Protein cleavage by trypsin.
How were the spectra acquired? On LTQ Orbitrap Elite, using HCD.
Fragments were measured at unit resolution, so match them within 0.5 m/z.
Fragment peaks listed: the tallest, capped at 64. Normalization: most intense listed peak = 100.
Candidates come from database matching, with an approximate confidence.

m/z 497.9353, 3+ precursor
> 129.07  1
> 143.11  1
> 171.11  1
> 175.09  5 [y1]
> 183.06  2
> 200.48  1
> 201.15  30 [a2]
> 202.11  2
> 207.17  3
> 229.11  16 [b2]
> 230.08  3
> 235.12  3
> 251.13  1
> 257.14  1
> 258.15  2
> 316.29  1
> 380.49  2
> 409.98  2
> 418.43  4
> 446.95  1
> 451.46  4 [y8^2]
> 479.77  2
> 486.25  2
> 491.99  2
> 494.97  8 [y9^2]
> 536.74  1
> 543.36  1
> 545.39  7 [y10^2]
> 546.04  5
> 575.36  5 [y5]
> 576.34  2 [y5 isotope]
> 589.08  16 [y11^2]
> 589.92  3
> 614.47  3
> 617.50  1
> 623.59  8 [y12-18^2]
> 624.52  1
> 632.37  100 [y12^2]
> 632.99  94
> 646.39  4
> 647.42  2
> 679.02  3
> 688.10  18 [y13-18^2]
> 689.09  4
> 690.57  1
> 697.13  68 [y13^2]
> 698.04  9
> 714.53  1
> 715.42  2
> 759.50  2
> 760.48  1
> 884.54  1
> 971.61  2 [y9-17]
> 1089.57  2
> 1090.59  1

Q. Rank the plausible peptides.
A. {"VESSTSGLRPGFVR": "99%"}

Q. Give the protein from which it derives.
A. Translation initiation factor IF-2 (infB, B8I6E7, Ruminiclostridium cellulolyticum), residues 136 to 149.

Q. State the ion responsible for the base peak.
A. Ion: y12^2. m/z: 632.37. Corresponds to the last 12 residues (SSTSGLRPGFVR), charge 2+.

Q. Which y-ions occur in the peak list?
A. y1, y5, y8, y9, y10, y11, y12 and y13.

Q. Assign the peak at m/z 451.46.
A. m/z: 451.46 | Ion: y8^2 | Description: the last 8 residues (GLRPGFVR), charge 2+